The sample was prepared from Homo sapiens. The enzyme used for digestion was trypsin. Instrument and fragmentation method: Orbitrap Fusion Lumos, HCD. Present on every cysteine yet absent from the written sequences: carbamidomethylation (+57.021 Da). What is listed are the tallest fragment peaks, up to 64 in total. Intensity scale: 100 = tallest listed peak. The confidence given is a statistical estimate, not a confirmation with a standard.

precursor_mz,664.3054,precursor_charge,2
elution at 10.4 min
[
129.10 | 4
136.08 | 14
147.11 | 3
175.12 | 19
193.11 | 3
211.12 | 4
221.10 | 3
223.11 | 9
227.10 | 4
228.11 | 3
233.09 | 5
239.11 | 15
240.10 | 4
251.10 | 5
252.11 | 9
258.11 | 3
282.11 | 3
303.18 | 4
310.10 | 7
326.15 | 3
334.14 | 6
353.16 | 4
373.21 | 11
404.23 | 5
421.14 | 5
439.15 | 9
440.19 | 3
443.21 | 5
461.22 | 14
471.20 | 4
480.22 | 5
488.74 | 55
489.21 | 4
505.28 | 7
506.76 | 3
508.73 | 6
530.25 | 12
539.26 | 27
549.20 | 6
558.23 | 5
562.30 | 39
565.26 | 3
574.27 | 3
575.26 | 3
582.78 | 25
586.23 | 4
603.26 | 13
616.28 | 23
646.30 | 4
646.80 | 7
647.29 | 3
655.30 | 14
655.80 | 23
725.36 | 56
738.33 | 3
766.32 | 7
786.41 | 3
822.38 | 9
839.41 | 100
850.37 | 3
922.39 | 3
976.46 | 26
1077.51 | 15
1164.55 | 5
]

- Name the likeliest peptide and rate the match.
  YSTHNYGTTQR (0.99)

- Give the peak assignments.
  136.08 immonium Y, 175.12 y1, 211.12 int. TH-CO, 221.10 int. TH-H2O, 223.11 a2, 233.09 b2-H2O, 239.11 int. TH, 251.10 b2, 252.11 int. HN, 303.18 y2, 326.15 int. STH, 334.14 b3-H2O, 353.16 int. THN, 404.23 y3, 440.19 int. STHN, 461.22 a4, 471.20 b4-H2O, 480.22 y8-NH3++, 488.74 y8++, 489.21 b4, 505.28 y4, 530.25 y9-H2O++, 539.26 y9++, 562.30 y5, 575.26 a5, 582.78 y10++, 586.23 b5-NH3, 603.26 b5, 655.30 prec-H2O++, 655.80 prec-NH3++, 725.36 y6, 738.33 a6, 766.32 b6, 822.38 y7-NH3, 839.41 y7, 976.46 y8, 1077.51 y9, 1164.55 y10

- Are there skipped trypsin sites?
  Missed cleavages: none.

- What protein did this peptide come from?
  Histone-lysine N-methyltransferase SETD5 (SETD5, Q9C0A6), residues 40 to 50.

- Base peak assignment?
  m/z 839.41 is y7: the last 7 residues (NYGTTQR), charge 1+.